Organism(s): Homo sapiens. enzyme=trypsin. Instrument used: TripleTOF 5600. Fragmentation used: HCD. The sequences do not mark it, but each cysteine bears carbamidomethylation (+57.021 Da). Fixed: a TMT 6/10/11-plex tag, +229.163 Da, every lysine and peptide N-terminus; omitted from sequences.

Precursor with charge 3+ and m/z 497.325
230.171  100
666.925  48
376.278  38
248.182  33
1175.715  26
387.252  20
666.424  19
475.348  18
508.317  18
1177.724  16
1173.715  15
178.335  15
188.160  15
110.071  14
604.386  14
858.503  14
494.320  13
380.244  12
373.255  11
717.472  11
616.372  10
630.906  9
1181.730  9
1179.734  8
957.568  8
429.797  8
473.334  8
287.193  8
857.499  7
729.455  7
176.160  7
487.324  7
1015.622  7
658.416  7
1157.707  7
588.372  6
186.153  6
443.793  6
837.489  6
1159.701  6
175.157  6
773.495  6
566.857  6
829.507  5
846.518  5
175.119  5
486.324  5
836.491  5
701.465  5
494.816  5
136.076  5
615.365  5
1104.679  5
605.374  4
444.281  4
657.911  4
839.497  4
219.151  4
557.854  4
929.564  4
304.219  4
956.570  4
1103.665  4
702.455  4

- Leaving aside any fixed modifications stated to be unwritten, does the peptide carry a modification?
  No reportable modification.

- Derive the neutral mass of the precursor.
  1488.953 Da, i.e. (m/z − 1.00728) × 3.

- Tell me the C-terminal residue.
  Lysine, K.

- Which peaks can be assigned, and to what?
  {"y1 +K": 376.278, "y2 +V": 475.348, "y3 +E": 604.386, "y4 +L": 717.472, "y5 +E": 846.518, "b1 +G": 287.193, "b3 +KE": 773.495, "b3^2": 387.252, "b4^2 +L": 443.793, "b5 +E": 1015.622, "b5^2": 508.317, "b6^2 +V": 557.854, "tag ion": 230.171}

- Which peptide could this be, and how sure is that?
  GKELEVK
Probability: 99%

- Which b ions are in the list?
  b1, b3, b4, b5 and b6.

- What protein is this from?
  Cilia- and flagella-associated protein 157 (CFAP157, Q5JU67), residues 11 to 17 (other genes whose proteins hold it: 1).

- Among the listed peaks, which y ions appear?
  y1, y2, y3, y4 and y5.